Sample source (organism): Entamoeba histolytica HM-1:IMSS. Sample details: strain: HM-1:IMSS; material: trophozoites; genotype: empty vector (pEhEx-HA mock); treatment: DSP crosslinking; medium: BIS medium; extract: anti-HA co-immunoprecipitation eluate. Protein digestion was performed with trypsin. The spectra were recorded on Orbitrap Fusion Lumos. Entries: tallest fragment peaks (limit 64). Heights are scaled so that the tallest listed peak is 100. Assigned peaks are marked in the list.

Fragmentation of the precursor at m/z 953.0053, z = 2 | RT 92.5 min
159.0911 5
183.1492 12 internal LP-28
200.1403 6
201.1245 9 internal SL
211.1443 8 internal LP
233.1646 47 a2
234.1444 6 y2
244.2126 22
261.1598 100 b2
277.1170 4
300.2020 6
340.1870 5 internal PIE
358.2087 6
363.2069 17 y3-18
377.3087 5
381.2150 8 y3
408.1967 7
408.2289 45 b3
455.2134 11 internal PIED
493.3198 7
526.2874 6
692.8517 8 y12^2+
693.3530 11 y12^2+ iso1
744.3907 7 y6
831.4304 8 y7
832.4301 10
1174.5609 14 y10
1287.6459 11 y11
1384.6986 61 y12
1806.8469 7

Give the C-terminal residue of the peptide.
Lysine (K)

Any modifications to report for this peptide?
None to report.

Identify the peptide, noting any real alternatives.
FLFLPIEDVSYSLFSK
Assignment confidence: 0.99
Competing matches: none found

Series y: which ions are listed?
y2, y3, y6, y7, y10, y11 and y12.

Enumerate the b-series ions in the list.
b2 and b3.

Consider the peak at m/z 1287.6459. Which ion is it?
The m/z 1287.6459 peak is y11, meaning the last 11 residues (IEDVSYSLFSK), charge 1+.

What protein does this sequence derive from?
Protein RFT1 homolog (EHI_151240, C4LSG7), residues 264 to 279.